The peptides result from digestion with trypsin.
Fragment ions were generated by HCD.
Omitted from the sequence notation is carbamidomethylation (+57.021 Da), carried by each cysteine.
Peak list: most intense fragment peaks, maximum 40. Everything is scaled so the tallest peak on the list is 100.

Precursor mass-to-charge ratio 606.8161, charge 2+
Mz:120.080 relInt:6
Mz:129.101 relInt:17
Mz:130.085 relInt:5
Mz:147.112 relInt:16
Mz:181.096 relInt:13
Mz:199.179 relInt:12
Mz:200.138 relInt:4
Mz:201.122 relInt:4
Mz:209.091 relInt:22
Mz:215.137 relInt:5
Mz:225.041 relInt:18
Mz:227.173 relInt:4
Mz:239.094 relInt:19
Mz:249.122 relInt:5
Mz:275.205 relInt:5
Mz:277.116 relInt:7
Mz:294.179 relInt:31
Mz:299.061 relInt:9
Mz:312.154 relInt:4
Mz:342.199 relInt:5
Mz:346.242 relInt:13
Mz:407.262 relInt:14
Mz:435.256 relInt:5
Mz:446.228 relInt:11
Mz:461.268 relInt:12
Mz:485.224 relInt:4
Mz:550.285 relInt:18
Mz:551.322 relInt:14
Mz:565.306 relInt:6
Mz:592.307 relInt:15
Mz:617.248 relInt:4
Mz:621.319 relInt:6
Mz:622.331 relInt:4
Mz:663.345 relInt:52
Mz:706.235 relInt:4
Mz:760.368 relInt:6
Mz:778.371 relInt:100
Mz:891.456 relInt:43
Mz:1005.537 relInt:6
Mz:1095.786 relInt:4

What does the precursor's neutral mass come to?
Applying (m/z − 1.00728) × 2 yields 1211.618 Da.

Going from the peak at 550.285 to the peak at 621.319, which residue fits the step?
Observed difference: 71.034. Matching residue: alanine (A). Residue mass: 71.037.

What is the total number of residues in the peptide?
It has 11 residues.

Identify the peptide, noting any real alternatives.
(-17.03)-QPILDAMDAKK
Posterior probability: 99%

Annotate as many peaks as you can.
778.37 [y7], 663.35 [y6], 891.46 [y8], 294.18 [a3], 209.09 [b2], 550.29 [b5], 129.10 [y1-18], 147.11 [y1], 592.31 [y5], 407.26 [a4], 181.10 [a2], 346.24 [y3], 199.18 [internal IL-28], 461.27 [y4], 446.23 [y8^2], 621.32 [b6], 275.21 [y2], 435.26 [b4], 342.20 [internal ILD], 130.09 [y1-17], 227.17 [internal IL], 200.14 [internal AK]